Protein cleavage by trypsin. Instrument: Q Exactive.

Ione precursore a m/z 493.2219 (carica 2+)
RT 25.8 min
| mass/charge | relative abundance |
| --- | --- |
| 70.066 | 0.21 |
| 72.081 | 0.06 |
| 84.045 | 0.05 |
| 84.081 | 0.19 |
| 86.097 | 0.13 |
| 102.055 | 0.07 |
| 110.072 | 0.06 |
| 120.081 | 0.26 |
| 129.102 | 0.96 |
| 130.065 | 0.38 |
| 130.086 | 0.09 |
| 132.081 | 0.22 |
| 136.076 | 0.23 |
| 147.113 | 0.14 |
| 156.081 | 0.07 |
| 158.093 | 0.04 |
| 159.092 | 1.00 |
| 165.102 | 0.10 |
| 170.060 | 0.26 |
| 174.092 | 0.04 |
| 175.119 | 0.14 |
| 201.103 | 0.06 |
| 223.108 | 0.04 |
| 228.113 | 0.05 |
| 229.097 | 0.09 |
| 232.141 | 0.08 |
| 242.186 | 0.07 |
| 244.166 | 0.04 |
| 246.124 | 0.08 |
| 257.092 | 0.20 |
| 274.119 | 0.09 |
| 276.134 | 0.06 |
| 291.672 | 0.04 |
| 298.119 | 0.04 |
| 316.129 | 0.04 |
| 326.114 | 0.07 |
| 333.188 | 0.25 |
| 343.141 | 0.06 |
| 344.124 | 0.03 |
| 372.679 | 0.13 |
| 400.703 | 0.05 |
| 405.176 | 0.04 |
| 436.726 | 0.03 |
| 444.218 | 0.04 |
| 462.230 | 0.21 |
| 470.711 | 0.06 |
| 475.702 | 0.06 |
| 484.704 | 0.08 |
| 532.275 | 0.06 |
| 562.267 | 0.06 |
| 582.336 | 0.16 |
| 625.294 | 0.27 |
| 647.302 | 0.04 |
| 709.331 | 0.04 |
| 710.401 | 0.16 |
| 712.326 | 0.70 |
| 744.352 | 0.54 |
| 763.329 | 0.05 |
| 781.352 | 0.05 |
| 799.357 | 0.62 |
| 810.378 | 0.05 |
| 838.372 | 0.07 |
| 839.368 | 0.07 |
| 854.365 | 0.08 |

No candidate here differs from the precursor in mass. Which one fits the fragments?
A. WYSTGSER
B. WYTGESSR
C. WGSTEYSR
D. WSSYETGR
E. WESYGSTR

The peptide is WSSYETGR (D).

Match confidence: 0.99
Assigned peaks: {"imm. E-H2O": 84.045, "imm. E": 102.055, "imm. Y": 136.076, "y1-NH3": 158.093, "imm. W": 159.092, "y1": 175.119, "y4-NH3(2+)": 223.108, "y2": 232.141, "a2": 246.124, "b2": 274.119, "y3": 333.188, "b3-H2O": 343.141, "y4-H2O": 444.218, "y4": 462.230, "y5": 625.294, "y6": 712.326, "y7-H2O": 781.352, "y7": 799.357}